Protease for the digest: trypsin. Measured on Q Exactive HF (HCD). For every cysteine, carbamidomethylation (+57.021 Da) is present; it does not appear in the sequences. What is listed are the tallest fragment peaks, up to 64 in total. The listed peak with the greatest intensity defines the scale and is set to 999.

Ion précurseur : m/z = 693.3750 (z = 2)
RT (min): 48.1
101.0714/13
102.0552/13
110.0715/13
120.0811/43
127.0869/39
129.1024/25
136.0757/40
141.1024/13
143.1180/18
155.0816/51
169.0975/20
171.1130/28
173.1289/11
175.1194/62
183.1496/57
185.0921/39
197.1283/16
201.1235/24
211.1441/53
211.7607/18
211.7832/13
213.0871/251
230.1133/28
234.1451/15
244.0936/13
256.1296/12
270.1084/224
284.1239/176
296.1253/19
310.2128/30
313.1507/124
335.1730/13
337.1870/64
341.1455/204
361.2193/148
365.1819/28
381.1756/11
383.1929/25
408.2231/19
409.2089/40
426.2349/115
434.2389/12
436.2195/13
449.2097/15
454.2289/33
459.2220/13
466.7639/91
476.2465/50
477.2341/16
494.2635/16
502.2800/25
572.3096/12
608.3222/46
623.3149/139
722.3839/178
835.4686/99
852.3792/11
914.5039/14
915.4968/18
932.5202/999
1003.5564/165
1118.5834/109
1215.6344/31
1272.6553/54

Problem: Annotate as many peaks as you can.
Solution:
120.0811 → imm F
127.0869 → int(GP-CO)
141.1024 → int(AP-CO)
143.1180 → a2
155.0816 → int(GP)
169.0975 → int(AP)
171.1130 → b2
175.1194 → y1
183.1496 → int(PI-CO)
185.0921 → int(PD-CO)
211.1441 → int(PI)
213.0871 → int(PD)
270.1084 → int(GPD)
284.1239 → int(PDA)
310.2128 → int(PIV)
341.1455 → int(GPDA)
361.2193 → y3
365.1819 → b4-H2O
381.1756 → int(PDAP)
383.1929 → b4
426.2349 → a5
436.2195 → b5-H2O
454.2289 → b5
459.2220 → y4-NH3
466.7639 → y8++
476.2465 → y4
494.2635 → int(PDAPI)
502.2800 → y9++
572.3096 → int(PIVFD)
608.3222 → y11++
623.3149 → y5
722.3839 → y6
835.4686 → y7
914.5039 → y8-H2O
915.4968 → y8-NH3
932.5202 → y8
1003.5564 → y9
1118.5834 → y10
1215.6344 → y11
1272.6553 → y12

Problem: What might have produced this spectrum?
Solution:
1) IGPDAPIVFDSVR | 0.99

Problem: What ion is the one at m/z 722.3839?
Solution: It is y6 at m/z 722.3839: the last 6 residues (VFDSVR), charge 1+.

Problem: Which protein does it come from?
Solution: Hydroxymethylglutaryl-CoA synthase (ERG13, P54839), residues 211 to 223.

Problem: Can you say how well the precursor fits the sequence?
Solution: By calculation the m/z is 693.3748, which means an error of +0.3 ppm.